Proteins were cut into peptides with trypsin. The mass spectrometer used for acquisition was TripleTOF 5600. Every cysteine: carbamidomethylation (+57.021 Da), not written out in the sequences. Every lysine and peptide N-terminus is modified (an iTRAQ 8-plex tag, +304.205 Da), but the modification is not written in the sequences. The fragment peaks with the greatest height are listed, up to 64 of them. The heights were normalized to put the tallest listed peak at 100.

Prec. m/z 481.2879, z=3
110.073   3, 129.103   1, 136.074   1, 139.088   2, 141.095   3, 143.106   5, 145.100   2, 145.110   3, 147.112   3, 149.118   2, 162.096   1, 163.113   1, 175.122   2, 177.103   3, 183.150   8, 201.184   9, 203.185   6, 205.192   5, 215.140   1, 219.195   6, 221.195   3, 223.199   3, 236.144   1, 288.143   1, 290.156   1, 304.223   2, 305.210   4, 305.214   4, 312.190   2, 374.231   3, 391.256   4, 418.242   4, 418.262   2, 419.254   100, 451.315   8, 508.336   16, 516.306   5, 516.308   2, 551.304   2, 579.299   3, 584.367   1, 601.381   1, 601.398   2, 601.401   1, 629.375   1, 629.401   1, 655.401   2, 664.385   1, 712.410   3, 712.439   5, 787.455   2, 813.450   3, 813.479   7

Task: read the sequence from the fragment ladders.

Precursor m/z 481.2879 at 3+ works out to 1440.842 Da neutral mass.

In the y series, reading runs from the C-terminus and begins at water plus a proton (19.018):
y1 451.315: +432.297 = K(+304.21)
y2 508.336: +57.021 = G
y3 655.401: +147.065 = F
y4 712.439: +57.038 = G
y5 813.479: +101.040 = T
From the last y ion up to MH+: 628.37 = an unread stretch

b ladder as read from the N-terminus, with a proton (1.007) as the base:
b1 419.254: +418.247 = N with the terminal +304.21
b2 516.308: +97.054 = P
b3 629.401: +113.093 = L/I
b5 787.455: +158.054 = a gap, perhaps A + S, or G + T
Subtract the last b ion from the whole peptide (MH+, less water): 636.38 = an unread stretch

Peptide: NPITGFGK | calculated mass: 1440.855 Da. Note that the steps do not separate L from I.

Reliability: 99%
What each peak is: y1 = 451.315, y2 = 508.336, y3 = 655.401, y4 = 712.439, y5 = 813.479, b1 = 419.254, b2 = 516.308, b3 = 629.401, b5 = 787.455, a1 = 391.256, a3 = 601.398, int IT = 215.140, int PIT = 312.190, whole tag = 305.210